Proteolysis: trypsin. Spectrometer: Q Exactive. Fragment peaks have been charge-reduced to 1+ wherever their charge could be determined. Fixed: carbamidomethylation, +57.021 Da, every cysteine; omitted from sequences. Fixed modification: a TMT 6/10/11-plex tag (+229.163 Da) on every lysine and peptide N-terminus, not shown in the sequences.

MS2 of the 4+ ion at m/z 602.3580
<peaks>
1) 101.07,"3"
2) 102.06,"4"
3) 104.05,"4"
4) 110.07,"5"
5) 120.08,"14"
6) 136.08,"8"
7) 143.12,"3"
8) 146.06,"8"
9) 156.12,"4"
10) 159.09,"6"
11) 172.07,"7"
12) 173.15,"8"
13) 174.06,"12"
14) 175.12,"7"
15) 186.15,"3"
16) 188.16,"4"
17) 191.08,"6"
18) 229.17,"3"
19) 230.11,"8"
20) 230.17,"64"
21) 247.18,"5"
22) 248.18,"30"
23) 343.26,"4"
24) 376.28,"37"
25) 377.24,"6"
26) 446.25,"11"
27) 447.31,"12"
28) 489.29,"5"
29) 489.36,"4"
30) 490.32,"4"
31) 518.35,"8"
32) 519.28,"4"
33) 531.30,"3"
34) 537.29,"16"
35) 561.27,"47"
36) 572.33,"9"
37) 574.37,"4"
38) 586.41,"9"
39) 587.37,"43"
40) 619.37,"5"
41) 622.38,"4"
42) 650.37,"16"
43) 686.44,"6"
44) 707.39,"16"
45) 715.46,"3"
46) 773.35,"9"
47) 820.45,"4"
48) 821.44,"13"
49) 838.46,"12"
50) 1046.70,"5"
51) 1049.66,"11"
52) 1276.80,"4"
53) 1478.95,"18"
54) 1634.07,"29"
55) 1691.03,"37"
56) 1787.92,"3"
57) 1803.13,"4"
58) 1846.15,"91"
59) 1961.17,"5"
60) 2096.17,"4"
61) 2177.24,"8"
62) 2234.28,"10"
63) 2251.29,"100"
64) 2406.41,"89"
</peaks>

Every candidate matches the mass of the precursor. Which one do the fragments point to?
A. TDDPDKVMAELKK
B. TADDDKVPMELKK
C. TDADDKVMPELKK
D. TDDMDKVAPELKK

Pick A, TDDPDKVMAELKK. Count the b and y ions that match: 9 for A, 1 for B, 3 for C and 5 for D.

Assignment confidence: 95%
Interpreted peaks: {"y(10)": 1846.15, "prec": 2406.41, "tag ion": 230.17, "b(3)": 561.27, "y(1)": 376.28, "y(8)": 1634.07, "b(2)": 446.25, "b(5)": 773.35, "y(11)": 1961.17, "y(5)": 1046.70, "immonium M": 104.05, "immonium E": 102.06, "y(7)": 1276.80}